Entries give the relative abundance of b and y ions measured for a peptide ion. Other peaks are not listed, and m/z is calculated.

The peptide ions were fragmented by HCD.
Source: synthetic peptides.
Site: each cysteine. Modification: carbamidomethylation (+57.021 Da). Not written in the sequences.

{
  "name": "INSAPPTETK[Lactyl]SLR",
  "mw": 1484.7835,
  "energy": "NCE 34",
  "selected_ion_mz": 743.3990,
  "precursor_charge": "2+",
  "peaks": [[175.119, 147, "y1"], [228.134, 161, "b2"], [288.203, 25, "y2"], [315.166, 141, "b3"], [375.235, 22, "y3"], [502.275, 157, "y8²⁺"], [550.801, 707, "y9²⁺"], [676.399, 67, "y5"], [805.441, 26, "y6"], [906.489, 67, "y7"], [1003.542, 311, "y8"], [1100.595, 999, "y9"], [1171.632, 52, "y10"], [1258.664, 139, "y11"]]
}

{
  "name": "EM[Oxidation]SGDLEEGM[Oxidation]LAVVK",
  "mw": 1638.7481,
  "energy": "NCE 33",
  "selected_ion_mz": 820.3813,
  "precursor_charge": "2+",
  "peaks": [[147.113, 999, "y1"], [246.181, 806, "y2"], [277.085, 601, "b2"], [345.250, 479, "y3"], [416.287, 452, "y4"], [529.371, 289, "y5"], [536.166, 197, "b5"], [733.428, 761, "y7"], [862.470, 835, "y8"], [991.513, 954, "y9"], [1104.597, 335, "y10"], [1219.624, 179, "y11"], [1276.645, 197, "y12"], [1363.677, 730, "y13"]]
}

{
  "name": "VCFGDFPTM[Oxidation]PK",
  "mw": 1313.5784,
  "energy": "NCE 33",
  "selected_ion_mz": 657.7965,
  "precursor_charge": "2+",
  "peaks": [[147.113, 147, "y1"], [244.166, 430, "y2"], [391.201, 175, "y3"], [464.196, 38, "b4"], [492.249, 66, "y4"], [589.301, 999, "y5"], [736.370, 774, "y6"], [851.397, 173, "y7"], [908.418, 803, "y8"], [1055.487, 974, "y9"]]
}

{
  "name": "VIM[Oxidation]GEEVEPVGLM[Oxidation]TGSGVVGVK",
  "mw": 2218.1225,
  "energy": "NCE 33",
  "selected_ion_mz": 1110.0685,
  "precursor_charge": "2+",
  "peaks": [[147.113, 129, "y1"], [213.160, 160, "b2"], [246.181, 18, "y2"], [303.203, 255, "y3"], [360.195, 378, "b3"], [402.271, 221, "y4"], [417.217, 94, "b4"], [501.340, 29, "y5"], [546.259, 198, "b5"], [558.361, 150, "y6"], [645.393, 80, "y7"], [658.866, 58, "y14²⁺"], [675.302, 316, "b6"], [702.414, 197, "y8"], [774.370, 134, "b7"], [803.462, 224, "y9"], [903.413, 87, "b8"], [950.498, 196, "y10"], [1063.582, 45, "y11"], [1120.603, 373, "y12"], [1219.672, 53, "y13"], [1316.724, 999, "y14"], [1445.767, 263, "y15"], [1544.835, 125, "y16"], [1673.878, 49, "y17"], [1859.942, 34, "y19"]]
}

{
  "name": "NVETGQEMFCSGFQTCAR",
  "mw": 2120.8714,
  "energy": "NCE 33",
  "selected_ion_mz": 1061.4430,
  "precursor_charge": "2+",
  "peaks": [[175.119, 372, "y1"], [214.119, 671, "b2"], [246.156, 123, "y2"], [343.161, 352, "b3"], [406.187, 202, "y3"], [444.209, 59, "b4"], [507.234, 392, "y4"], [629.289, 92, "b6"], [635.293, 256, "y5"], [758.332, 96, "b7"], [782.361, 152, "y6"], [839.383, 441, "y7"], [926.415, 583, "y8"], [1086.446, 910, "y9"], [1233.514, 999, "y10"], [1364.554, 793, "y11"], [1493.597, 493, "y12"], [1621.656, 120, "y13"], [1678.677, 247, "y14"], [1779.725, 103, "y15"], [1908.767, 96, "y16"]]
}

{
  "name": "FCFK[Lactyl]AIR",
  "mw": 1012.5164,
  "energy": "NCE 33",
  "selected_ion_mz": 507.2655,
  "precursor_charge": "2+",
  "peaks": [[175.119, 308, "y1"], [280.182, 17, "y4²⁺"], [288.203, 71, "y2"], [353.716, 32, "y5²⁺"], [359.240, 232, "y3"], [559.356, 374, "y4"], [706.425, 999, "y5"]]
}

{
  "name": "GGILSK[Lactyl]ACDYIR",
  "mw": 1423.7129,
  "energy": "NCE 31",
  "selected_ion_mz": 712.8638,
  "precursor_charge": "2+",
  "peaks": [[115.050, 66, "b2"], [175.119, 999, "y1"], [228.134, 773, "b3"], [288.203, 819, "y2"], [341.218, 239, "b4"], [428.250, 92, "b5"], [451.266, 182, "y3"], [542.758, 43, "y8²⁺"], [566.293, 147, "y4"], [628.366, 4, "b6"], [797.361, 24, "y6"], [997.477, 5, "y7"], [1084.509, 6, "y8"], [1137.525, 20, "b10"], [1197.593, 22, "y9"]]
}

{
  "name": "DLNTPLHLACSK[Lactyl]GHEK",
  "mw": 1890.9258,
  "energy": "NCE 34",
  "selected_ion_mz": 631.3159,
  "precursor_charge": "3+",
  "peaks": [[147.113, 480, "y1"], [207.111, 208, "y3²⁺"], [229.118, 999, "b2"], [276.155, 186, "y2"], [343.161, 242, "b3"], [379.196, 41, "y6²⁺"], [413.214, 222, "y3"], [470.236, 494, "y4"], [670.352, 251, "y5"], [757.384, 708, "y6"], [1135.556, 102, "b10"]]
}

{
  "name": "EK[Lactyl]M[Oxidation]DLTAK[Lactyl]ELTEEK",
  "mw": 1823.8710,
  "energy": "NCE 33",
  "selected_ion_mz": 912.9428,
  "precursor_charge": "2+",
  "peaks": [[147.113, 148, "y1"], [276.155, 243, "y2"], [330.166, 556, "b2"], [405.198, 198, "y3"], [477.201, 134, "b3"], [506.246, 574, "y4"], [510.266, 15, "y8²⁺"], [592.228, 54, "b4"], [619.330, 425, "y5"], [705.312, 44, "b5"], [748.363, 480, "y12²⁺"], [748.372, 480, "y6"], [806.360, 32, "b6"], [848.422, 22, "y13²⁺"], [877.397, 26, "b7"], [948.488, 526, "y7"], [1019.526, 656, "y8"], [1120.573, 999, "y9"], [1233.657, 257, "y10"], [1348.684, 358, "y11"], [1495.720, 172, "y12"]]
}

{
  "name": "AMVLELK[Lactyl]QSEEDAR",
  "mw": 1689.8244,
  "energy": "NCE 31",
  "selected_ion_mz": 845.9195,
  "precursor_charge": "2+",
  "peaks": [[175.119, 849, "y1"], [203.085, 999, "b2"], [246.156, 646, "y2"], [302.153, 764, "b3"], [361.183, 169, "y3"], [415.237, 207, "b4"], [490.226, 217, "y4"], [517.741, 67, "y8²⁺"], [544.280, 247, "b5"], [574.283, 130, "y9²⁺"], [601.310, 17, "b10²⁺"], [619.268, 137, "y5"], [638.804, 30, "y10²⁺"], [665.832, 4, "b11²⁺"], [695.346, 104, "y11²⁺"], [706.300, 664, "y6"], [723.345, 137, "b12²⁺"], [834.359, 846, "y7"], [857.480, 72, "b7"], [985.539, 12, "b8"], [1034.475, 639, "y8"], [1147.559, 670, "y9"], [1201.613, 33, "b10"], [1276.602, 446, "y10"], [1330.656, 10, "b11"], [1389.686, 290, "y11"], [1445.683, 64, "b12"], [1488.754, 100, "y12"]]
}

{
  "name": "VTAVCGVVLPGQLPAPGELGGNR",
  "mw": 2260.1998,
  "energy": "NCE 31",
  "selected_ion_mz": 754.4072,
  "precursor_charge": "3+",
  "peaks": [[175.119, 71, "y1"], [201.123, 53, "b2"], [272.160, 70, "b3"], [323.169, 10, "y6²⁺"], [346.183, 16, "y3"], [371.229, 51, "b4"], [400.206, 528, "y8²⁺"], [403.205, 66, "y4"], [435.725, 38, "y9²⁺"], [484.251, 128, "y10²⁺"], [516.289, 65, "y5"], [540.793, 17, "y11²⁺"], [588.281, 102, "b6"], [645.331, 20, "y6"], [681.860, 77, "y14²⁺"], [687.349, 166, "b7"], [702.353, 82, "y7"], [738.402, 16, "y15²⁺"], [786.418, 103, "b8"], [799.406, 393, "y8"], [870.443, 80, "y9"], [899.502, 127, "b9"], [967.496, 999, "y10"], [1053.576, 18, "b11"], [1080.580, 61, "y11"], [1081.573, 40, "y22²⁺"], [1181.635, 24, "b12"], [1265.660, 6, "y13"], [1294.719, 12, "b13"], [1362.712, 38, "y14"], [1475.797, 4, "y15"]]
}